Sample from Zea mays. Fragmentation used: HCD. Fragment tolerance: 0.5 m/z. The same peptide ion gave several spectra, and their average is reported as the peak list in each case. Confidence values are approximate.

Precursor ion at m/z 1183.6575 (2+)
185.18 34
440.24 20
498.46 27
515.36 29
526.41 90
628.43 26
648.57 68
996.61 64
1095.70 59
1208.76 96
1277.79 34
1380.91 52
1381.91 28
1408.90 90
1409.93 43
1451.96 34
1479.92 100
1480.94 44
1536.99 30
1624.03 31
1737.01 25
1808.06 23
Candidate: AIGQRPPFEVLSLAGSIADALQI
Confidence in the match: high, 99%
Modifications: none | Elemental formula: C107H176N28O32 | Explained intensity: 90% | Order taken from the database: A1-I2, G3-R5, P6-E9, D19-I23
Annotation:
* 185.18 = b2+
* 498.46 = a5+
* 526.41 = b5+
* 648.57 = b12++
* 996.61 = b9+
* 1095.70 = b10+
* 1208.76 = b11+
* 1277.79 = b12-H2O+
* 1380.91 = a13+
* 1408.90 = b13+
* 1409.93 = b13+ isotope
* 1451.96 = a14+
* 1479.92 = b14+
* 1480.94 = b14+ isotope
* 1536.99 = b15+
* 1624.03 = b16+
* 1737.01 = b17+
* 1808.06 = b18+